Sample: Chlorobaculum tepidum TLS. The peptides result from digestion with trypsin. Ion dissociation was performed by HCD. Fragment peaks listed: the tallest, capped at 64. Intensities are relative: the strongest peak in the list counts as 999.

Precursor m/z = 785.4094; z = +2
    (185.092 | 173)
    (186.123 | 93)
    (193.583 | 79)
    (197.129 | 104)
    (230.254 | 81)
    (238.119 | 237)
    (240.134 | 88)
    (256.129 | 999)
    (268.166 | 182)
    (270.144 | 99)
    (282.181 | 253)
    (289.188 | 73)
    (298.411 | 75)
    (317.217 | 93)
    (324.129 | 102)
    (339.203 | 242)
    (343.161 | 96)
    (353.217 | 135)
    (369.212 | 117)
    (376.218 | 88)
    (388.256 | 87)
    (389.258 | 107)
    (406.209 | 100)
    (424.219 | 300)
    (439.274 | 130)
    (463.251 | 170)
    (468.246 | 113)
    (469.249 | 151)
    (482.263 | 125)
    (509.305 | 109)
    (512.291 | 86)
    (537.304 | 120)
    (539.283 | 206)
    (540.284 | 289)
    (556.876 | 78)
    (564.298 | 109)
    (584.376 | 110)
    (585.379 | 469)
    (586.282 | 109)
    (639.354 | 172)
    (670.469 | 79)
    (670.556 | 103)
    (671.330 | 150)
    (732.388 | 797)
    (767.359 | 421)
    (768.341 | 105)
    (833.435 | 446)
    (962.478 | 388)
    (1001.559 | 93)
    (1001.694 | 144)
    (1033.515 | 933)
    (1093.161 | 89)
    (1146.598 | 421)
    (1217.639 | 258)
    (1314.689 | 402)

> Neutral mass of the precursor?
1568.804 Da; that is (m/z − 1.00728) times 2.

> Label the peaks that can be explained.
289.188 y3; 376.218 y4; 463.251 y5; 564.298 y6; 732.388 y8; 833.435 y9; 962.478 y10; 1033.515 y11; 1146.598 y12; 1217.639 y13; 1314.689 y14; 256.129 b3; 424.219 b5; 537.304 b6; 238.119 b3-H2O; 406.209 b5-H2O; 509.305 a6; 185.092 int. SP; 270.144 int. TPA; 282.181 int. PAI; 353.217 int. PAIA; 369.212 int. SPAI; 482.263 int. PAIAE

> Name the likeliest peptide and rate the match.
PASPAIAETPATSSAAK - very strong, 98%

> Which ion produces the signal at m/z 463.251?
m/z 463.251: y5, the last 5 residues (SSAAK), charge 1+.

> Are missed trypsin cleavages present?
No.

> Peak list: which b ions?
b3, b5 and b6.